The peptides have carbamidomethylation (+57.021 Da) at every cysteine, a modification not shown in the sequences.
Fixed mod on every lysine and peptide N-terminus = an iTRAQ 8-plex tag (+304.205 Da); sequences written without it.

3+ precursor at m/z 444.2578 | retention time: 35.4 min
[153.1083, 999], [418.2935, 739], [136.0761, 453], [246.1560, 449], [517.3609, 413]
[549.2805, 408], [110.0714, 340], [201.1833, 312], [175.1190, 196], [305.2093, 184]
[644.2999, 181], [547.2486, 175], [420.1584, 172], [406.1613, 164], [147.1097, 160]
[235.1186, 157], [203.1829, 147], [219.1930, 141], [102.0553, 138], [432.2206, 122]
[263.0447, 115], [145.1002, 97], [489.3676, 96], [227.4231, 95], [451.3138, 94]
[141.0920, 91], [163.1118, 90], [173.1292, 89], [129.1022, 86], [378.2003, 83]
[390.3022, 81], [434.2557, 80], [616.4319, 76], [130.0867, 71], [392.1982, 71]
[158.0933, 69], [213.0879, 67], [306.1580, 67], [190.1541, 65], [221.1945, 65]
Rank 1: LVVAPDADAR, near certain
Modified residues: only the fixed ones; Molecular formula: C51[13C]7H99N16[15N]O18; Calculated mass: 1329.7559 Da; Matched intensity: 34%; Neutral mass: 1329.752 Da
Annotated peaks: y1-NH3 (158.0933); y1 (175.1190); y2 (246.1560); a1 (390.3022); b1 (418.2935); y4 (432.2206); a2 (489.3676); b2 (517.3609); y5 (547.2486); b3 (616.4319); y6 (644.2999)

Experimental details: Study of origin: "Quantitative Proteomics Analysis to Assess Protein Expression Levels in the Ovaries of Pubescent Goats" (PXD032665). Source organism: Capra hircus. Sample conditions: strain: Anhui white goat; material: ovary; itraq mix: prepubertal and pubertal ovaries. The digestion used trypsin. The instrument in this experiment was Q Exactive HF.